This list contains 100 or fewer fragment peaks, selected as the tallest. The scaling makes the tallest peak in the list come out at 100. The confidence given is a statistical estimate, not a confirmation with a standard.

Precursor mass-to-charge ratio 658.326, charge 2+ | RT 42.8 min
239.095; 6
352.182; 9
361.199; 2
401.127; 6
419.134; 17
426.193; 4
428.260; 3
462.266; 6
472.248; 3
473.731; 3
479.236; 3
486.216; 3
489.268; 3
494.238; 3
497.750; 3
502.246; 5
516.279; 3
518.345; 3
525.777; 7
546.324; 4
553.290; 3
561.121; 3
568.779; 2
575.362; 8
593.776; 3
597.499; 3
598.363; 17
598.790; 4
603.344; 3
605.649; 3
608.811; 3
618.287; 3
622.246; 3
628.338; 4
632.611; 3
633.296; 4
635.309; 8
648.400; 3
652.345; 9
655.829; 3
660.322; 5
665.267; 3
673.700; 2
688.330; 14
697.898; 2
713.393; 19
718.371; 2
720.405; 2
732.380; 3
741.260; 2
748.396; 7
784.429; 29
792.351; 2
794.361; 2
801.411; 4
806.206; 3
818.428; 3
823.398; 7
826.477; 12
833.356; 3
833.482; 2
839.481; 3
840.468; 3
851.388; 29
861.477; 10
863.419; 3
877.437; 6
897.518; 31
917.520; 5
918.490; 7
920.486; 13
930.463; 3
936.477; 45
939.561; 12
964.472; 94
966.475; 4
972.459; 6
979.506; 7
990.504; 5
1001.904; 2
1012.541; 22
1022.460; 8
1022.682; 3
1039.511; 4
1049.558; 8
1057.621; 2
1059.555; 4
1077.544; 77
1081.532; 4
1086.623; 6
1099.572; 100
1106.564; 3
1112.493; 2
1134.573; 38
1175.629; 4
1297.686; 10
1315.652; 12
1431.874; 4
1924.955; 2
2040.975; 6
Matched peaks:
1099.57,y9
964.47,b8
1077.54,b9
936.48,a8
1134.57,b10
897.52,y7
851.39,b7
784.43,y6
1012.54,y8
419.13,b4
688.33,b6
1315.65,precursor
352.18,y3
1049.56,a9
823.40,a7
239.10,y2
401.13,b4-H2O
660.32,a6
628.34,y5
1059.56,b9-H2O
426.19,b7(2+)
1081.53,y9-H2O
473.73,b8-H2O(2+)
1106.56,a10
833.36,b7-H2O
472.25,internal SDIR
Assignment: SESDIRYLLGY
Posterior probability: 99%
Chemical formula: C59H90N14O20
Calculated mass: 1314.6456 Da
Matched intensity: 62%
Bond coverage: 9 of 10
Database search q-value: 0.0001
Taxon: Homo sapiens
Observed mass: 1314.637 Da
Order not shown by the fragments: S1-E2

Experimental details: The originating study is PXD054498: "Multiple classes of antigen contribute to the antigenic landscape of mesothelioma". Organism of origin: Homo sapiens. Recorded for this sample: material: pleural effusion cells; clinical group: epithelioid malignant pleural mesothelioma; extract: HLA class I peptides (W6/32 immunoprecipitation). There was no protease digestion in this experiment. The mass spectrometer used for acquisition was Bruker Daltonics timsTOF series.